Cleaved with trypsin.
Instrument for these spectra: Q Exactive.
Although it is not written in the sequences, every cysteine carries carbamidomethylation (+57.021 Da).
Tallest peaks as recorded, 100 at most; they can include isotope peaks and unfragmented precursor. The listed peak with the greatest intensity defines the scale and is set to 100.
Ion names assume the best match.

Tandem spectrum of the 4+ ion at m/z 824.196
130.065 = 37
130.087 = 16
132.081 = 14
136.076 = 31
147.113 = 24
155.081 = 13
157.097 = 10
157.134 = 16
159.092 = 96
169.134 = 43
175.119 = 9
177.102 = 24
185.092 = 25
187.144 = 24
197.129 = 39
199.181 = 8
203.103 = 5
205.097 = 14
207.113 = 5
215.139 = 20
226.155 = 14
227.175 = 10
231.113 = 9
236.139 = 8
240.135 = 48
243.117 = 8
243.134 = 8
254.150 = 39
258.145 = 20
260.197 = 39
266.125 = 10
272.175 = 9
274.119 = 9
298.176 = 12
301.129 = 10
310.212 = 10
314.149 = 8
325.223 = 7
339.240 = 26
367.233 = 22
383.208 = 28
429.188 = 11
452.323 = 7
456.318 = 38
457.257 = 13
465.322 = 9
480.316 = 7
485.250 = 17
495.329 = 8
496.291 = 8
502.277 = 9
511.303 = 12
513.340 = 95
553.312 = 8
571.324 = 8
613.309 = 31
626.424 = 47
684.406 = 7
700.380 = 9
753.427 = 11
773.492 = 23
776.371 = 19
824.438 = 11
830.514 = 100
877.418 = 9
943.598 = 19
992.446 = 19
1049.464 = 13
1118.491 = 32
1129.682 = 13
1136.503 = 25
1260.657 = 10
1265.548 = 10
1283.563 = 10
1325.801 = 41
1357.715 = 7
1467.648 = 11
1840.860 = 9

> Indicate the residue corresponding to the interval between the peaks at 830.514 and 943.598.
Subtraction gives 113.084, which matches the residue mass of leucine or isoleucine (L/I) (113.084).

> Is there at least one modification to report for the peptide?
No modifications to list.

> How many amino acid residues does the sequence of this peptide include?
29 residues.

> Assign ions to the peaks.
830.51,y(8)+
159.09,immonium W
513.34,y(5)+
240.14,internal EK-H2O
626.42,y(6)+
169.13,internal PV-CO
1325.80,y(12)+
197.13,internal PV
254.15,internal GPV
260.20,y(2)+
456.32,y(4)+
1118.49,b(10)-H2O+
136.08,immonium Y
613.31,b(5)+
383.21,internal PVW
1136.50,b(10)+
185.09,internal TT-H2O
177.10,internal GF-CO
147.11,y(1)+
187.14,internal TI-CO
773.49,y(7)+
367.23,internal LGPV
215.14,internal TI
258.15,internal EK
943.60,y(9)+
992.45,b(8)+
776.37,b(6)+
485.25,b(4)+
130.09,y(1)-NH3+
157.13,a(2)+
226.16,internal KP
205.10,internal GF
155.08,internal GP
457.26,a(4)+
1129.68,y(10)+
1049.46,b(9)+
511.30,internal KPVW
429.19,internal YHQ
1467.65,b(13)-H2O+
310.21,internal PVI
301.13,internal YH
1265.55,b(11)-H2O+
227.18,internal IL
1283.56,b(11)+
266.13,internal HQ
877.42,b(7)+
700.38,internal PVWLGF
1840.86,b(16)+
199.18,internal IL-CO
553.31,internal PVWLG
496.29,internal PVWL
243.13,internal LE
325.22,internal KPV
203.10,internal TT

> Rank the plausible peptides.
ALYHQYTDGSFTTILEKPVWLGFLGPVIK 0.99

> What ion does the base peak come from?
m/z 830.514: y(8)+, the last 8 residues (GFLGPVIK), charge 1+.